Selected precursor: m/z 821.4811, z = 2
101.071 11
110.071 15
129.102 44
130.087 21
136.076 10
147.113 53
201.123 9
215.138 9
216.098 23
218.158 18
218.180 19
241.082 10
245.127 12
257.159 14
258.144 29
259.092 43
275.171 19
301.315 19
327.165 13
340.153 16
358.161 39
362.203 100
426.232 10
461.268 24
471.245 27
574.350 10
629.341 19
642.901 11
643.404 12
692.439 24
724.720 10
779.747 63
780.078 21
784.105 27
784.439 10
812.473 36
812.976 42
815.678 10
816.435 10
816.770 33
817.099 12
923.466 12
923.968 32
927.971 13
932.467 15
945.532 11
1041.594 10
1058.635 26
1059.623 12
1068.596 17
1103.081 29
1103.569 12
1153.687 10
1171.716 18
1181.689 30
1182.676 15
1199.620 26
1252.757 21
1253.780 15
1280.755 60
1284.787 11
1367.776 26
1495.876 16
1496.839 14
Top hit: EEVLILRSQLVSQK
Confidence: very high, 99%
Elemental formula: C72H128N20O23
Calculated monoisotopic mass: 1640.9461 Da
Mass error: +0.9 ppm
Matched intensity: 60%
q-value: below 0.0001
Protein match: Unconventional myosin-Va (Myo5a, Q99104)
Location: 1264-1277
Species: Mus musculus
Order not fixed by the main ion series: R7-Q9
Fragment ions: 362.203: y(3), 1280.755: b(11), 147.113: y(1), 129.102: y(1)-H2O, 259.092: b(2), 812.976: precursor-NH3²⁺, 358.161: b(3), 812.473: precursor-H2O²⁺, 1181.689: b(10), 258.144: y(2)-NH3, 471.245: b(4), 1367.776: b(12), 1058.635: y(9), 692.439: y(12)²⁺, 461.268: y(4), 216.098: int SQ, 130.087: y(1)-NH3, 1252.757: a(11), 275.171: y(2), 1171.716: y(10), 1068.596: b(9), 340.153: b(3)-H2O, 257.159: y(2)-H2O, 643.404: y(11)²⁺ isotope, 101.071: immonium Q, 642.901: y(11)²⁺, 1284.787: y(11), 945.532: y(8), 574.350: y(5), 1153.687: y(10)-H2O, 241.082: b(2)-H2O, 1041.594: y(9)-NH3

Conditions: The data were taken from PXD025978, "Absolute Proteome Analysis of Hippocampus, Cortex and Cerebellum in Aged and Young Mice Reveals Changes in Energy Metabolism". This one is from Mus musculus. Conditions of this sample: strain: C57BL/10J; extract: SDS lysate, MED FASP LysC and trypsin digest. The proteins were cleaved with trypsin. Setup: Q Exactive HF, HCD.